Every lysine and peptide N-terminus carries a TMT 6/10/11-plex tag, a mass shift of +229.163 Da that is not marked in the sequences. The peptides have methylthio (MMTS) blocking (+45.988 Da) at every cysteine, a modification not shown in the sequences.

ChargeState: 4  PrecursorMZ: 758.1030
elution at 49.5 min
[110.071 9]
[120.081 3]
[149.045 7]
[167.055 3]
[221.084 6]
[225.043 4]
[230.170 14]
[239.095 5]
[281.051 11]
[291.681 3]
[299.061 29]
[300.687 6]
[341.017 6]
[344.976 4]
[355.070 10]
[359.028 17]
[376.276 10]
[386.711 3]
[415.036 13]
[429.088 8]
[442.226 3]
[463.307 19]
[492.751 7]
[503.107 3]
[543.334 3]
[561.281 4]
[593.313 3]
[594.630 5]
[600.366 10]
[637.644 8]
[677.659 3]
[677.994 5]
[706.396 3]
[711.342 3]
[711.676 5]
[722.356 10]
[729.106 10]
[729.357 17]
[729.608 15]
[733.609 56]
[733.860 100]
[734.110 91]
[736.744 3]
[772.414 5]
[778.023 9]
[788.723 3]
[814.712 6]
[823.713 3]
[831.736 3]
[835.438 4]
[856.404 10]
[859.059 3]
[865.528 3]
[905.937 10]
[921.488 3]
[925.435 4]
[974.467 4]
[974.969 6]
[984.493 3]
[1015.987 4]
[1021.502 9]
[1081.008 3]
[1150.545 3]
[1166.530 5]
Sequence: AYEEIADEERFEVHT[Phospho]EGDHSK (confidence 99%)
Mods: phosphorylation on T15
Formula: C122[13C]8H196N31[15N]2O48P
Mass error: -0.9 ppm
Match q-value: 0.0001
Source protein: Myomesin 2 (Myom2, Q14BI5)
Location: 946-966
Taxon: Mus musculus
Precursor neutral mass: 3028.383 Da
Assignments:
376.28: y1
463.31: y2
600.37: y3
300.69: y3++
772.41: y5
386.71: y5++
593.31: b3
722.36: b4
835.44: b5
1021.50: b7
1150.55: b8
856.40: b12++
905.94: b13++
974.47: b14++
291.68: y3-H2O++
442.23: y6-H2O++
984.49: y7-H3PO4
492.75: y7-H3PO4++
561.28: y8-H3PO4++
1015.99: b15-H3PO4++
1166.53: b18-H3PO4++
733.61: prec-H3PO4++++
110.07: immonium H
120.08: immonium F
230.17: tag ion
733.86: prec-H3PO4++++ iso1
734.11: prec-H3PO4++++ iso2
974.97: b14++ iso1

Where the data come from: Material from Mus musculus was analysed. Sample conditions: strain: C57BL/6J; material: quadriceps muscle; extract: TiO2 phosphopeptide enrichment (acetyl-lysine flow-through); sex: male; mixed groups: young, aged, aged + Corylin, pooled reference. Enzyme used for proteolysis: trypsin. Acquisition was done on Orbitrap Fusion Lumos.